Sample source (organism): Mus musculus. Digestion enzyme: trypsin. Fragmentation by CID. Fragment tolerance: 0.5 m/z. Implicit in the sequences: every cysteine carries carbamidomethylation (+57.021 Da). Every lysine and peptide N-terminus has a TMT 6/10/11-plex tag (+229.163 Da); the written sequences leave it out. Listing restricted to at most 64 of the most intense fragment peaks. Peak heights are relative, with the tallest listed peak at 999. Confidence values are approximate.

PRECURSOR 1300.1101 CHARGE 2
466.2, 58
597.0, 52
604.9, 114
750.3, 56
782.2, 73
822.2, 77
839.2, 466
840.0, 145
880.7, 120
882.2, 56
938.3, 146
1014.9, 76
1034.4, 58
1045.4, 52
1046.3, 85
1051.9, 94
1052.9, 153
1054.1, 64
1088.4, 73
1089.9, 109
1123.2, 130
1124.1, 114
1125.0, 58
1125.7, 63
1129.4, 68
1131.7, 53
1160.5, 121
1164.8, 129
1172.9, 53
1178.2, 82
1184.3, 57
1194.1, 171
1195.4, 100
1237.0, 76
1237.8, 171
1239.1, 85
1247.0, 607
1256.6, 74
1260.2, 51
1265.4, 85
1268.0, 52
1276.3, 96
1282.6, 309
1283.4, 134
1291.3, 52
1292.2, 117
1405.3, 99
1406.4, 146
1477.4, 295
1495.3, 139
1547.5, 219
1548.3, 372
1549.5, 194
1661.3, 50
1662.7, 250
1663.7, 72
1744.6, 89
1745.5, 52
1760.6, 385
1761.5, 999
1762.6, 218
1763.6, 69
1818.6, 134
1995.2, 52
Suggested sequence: VYINYYDMNAANVGWNGSTFA (secure, 99%)
Modifications: only the fixed ones
Chemical formula: C116[13C]4H168N27[15N]O35S
Bonds covered: 10 of 20
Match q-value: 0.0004
From protein: Macrophage migration inhibitory factor (Mif, P34884)
Organism: Mus musculus
Measured neutral mass: 2598.206 Da
Order taken from the database: V1-I3, N4-Y5, M8-N9, W15-A21
Labelled peaks:
466.2, 58 none
597.0, 52 none
604.9, 114 b3
750.3, 56 none
782.2, 73 y7
822.2, 77 y8-NH3
839.2, 466 y8
840.0, 145 y8 13C
880.7, 120 none
882.2, 56 b5
938.3, 146 y9
1014.9, 76 none
1034.4, 58 y10-H2O
1045.4, 52 b6
1046.3, 85 none
1051.9, 94 none
1052.9, 153 none
1054.1, 64 none
1088.4, 73 none
1089.9, 109 none
1123.2, 130 y11
1124.1, 114 y11 13C
1125.0, 58 none
1125.7, 63 none
1129.4, 68 none
1131.7, 53 none
1160.5, 121 b7
1164.8, 129 none
1172.9, 53 none
1178.2, 82 none
1184.3, 57 none
1194.1, 171 y12
1195.4, 100 none
1237.0, 76 none
1237.8, 171 none
1239.1, 85 none
1247.0, 607 none
1256.6, 74 none
1260.2, 51 none
1265.4, 85 none
1268.0, 52 none
1276.3, 96 none
1282.6, 309 none
1283.4, 134 none
1291.3, 52 none
1292.2, 117 none
1405.3, 99 b9
1406.4, 146 none
1477.4, 295 none
1495.3, 139 none
1547.5, 219 b11
1548.3, 372 none
1549.5, 194 none
1661.3, 50 b12
1662.7, 250 none
1663.7, 72 none
1744.6, 89 none
1745.5, 52 none
1760.6, 385 b13
1761.5, 999 none
1762.6, 218 none
1763.6, 69 none
1818.6, 134 none
1995.2, 52 none